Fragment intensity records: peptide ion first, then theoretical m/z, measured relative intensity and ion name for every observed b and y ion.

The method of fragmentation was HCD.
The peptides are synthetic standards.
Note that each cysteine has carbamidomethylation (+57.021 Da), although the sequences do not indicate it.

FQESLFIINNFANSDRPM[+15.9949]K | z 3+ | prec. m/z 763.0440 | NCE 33
  pico m/z 276.134, int. 100 (b2)
  pico m/z 1309.595, int. 81 (y11)
  pico m/z 934.441, int. 56 (y8)
  pico m/z 1422.679, int. 53 (y12)
  pico m/z 863.404, int. 43 (y7)
  pico m/z 841.920, int. 36 (y14++)
  pico m/z 1081.510, int. 35 (y9)
  pico m/z 711.843, int. 30 (y12++)
  pico m/z 1195.552, int. 28 (y10)
  pico m/z 547.302, int. 24 (y4)
  pico m/z 405.177, int. 23 (b3)
  pico m/z 768.385, int. 22 (y13++)
  pico m/z 1006.499, int. 21 (y17++)
  pico m/z 147.113, int. 20 (y1)
  pico m/z 898.462, int. 13 (y15++)
  pico m/z 391.201, int. 12 (y3)
  pico m/z 941.978, int. 12 (y16++)
  pico m/z 1535.763, int. 12 (y13)
  pico m/z 749.361, int. 12 (y6)
  pico m/z 598.280, int. 7 (y10++)
  pico m/z 662.329, int. 6 (y5)

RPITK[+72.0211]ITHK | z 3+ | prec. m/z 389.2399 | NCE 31
  pico m/z 147.113, int. 100 (y1)
  pico m/z 385.219, int. 86 (y3)
  pico m/z 367.245, int. 74 (b3)
  pico m/z 498.303, int. 68 (y4)
  pico m/z 284.172, int. 58 (y2)
  pico m/z 254.161, int. 48 (b2)
  pico m/z 668.409, int. 39 (b5)
  pico m/z 698.420, int. 28 (y5)
  pico m/z 468.293, int. 28 (b4)
  pico m/z 249.655, int. 22 (y4++)
  pico m/z 334.708, int. 20 (b5++)
  pico m/z 349.713, int. 12 (y5++)
  pico m/z 882.541, int. 11 (b7)
  pico m/z 400.237, int. 10 (y6++)
  pico m/z 799.467, int. 7 (y6)
  pico m/z 441.774, int. 6 (b7++)
  pico m/z 510.303, int. 5 (b8++)
  pico m/z 505.306, int. 5 (y8++)
  pico m/z 781.493, int. 4 (b6)
  pico m/z 142.589, int. 4 (y2++)
  pico m/z 1009.604, int. 3 (y8)
  pico m/z 193.113, int. 3 (y3++)
  pico m/z 234.650, int. 3 (b4++)

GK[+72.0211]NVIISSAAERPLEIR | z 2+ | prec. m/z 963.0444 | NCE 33
  pico m/z 288.203, int. 100 (y2)
  pico m/z 175.119, int. 68 (y1)
  pico m/z 372.188, int. 59 (b3)
  pico m/z 471.256, int. 49 (b4)
  pico m/z 258.145, int. 43 (b2)
  pico m/z 1637.886, int. 38 (b15)
  pico m/z 627.382, int. 35 (y5)
  pico m/z 1298.706, int. 19 (b12)
  pico m/z 783.484, int. 17 (y6)
  pico m/z 584.340, int. 17 (b5)
  pico m/z 1341.749, int. 14 (y12)
  pico m/z 1228.664, int. 12 (y11)
  pico m/z 1750.970, int. 10 (b16)
  pico m/z 727.920, int. 9 (y13++)
  pico m/z 1454.833, int. 8 (y13)
  pico m/z 697.424, int. 8 (b6)
  pico m/z 777.454, int. 6 (y14++)
  pico m/z 834.476, int. 5 (y15++)
  pico m/z 614.836, int. 4 (y11++)
  pico m/z 1141.632, int. 4 (y10)
  pico m/z 1013.563, int. 4 (b10)

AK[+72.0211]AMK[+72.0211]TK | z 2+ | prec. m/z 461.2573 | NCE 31
  pico m/z 650.354, int. 100 (y5)
  pico m/z 272.160, int. 34 (b2)
  pico m/z 579.317, int. 23 (y4)
  pico m/z 425.739, int. 21 (y6++)
  pico m/z 448.277, int. 15 (y3)
  pico m/z 248.160, int. 13 (y2)
  pico m/z 343.198, int. 10 (b3)
  pico m/z 147.113, int. 6 (y1)
  pico m/z 850.470, int. 5 (y6)
  pico m/z 474.238, int. 2 (b4)
  pico m/z 674.354, int. 1 (b5)
  pico m/z 775.402, int. 1 (b6)
  pico m/z 290.162, int. 1 (y4++)
  pico m/z 325.681, int. 1 (y5++)

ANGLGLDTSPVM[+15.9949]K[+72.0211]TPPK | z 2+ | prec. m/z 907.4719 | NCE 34
  pico m/z 147.113, int. 100 (y1)
  pico m/z 186.087, int. 70 (b2)
  pico m/z 244.166, int. 34 (y2)
  pico m/z 442.266, int. 29 (y4)
  pico m/z 642.382, int. 27 (y5)
  pico m/z 789.417, int. 20 (y6)
  pico m/z 341.218, int. 15 (y3)